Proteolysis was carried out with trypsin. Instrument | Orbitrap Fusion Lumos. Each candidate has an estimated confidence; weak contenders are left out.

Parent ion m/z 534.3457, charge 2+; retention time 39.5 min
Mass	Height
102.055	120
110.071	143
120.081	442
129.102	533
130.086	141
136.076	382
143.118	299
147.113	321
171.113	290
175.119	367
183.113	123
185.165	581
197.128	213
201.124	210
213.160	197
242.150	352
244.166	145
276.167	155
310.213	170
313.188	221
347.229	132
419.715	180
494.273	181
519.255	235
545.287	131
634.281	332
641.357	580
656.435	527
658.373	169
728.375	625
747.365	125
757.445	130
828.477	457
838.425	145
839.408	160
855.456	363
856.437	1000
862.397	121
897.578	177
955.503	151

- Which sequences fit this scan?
  VAAAVPVIISK (prob. 0.99)

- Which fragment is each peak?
  * 129.102 = y1-H2O
* 656.435 = y6
* 242.150 = b3
* 147.113 = y1
* 143.118 = a2
* 171.113 = b2
* 313.188 = b4
* 897.578 = y9
* 310.213 = internal PVI
* 130.086 = y1-NH3
* 347.229 = y3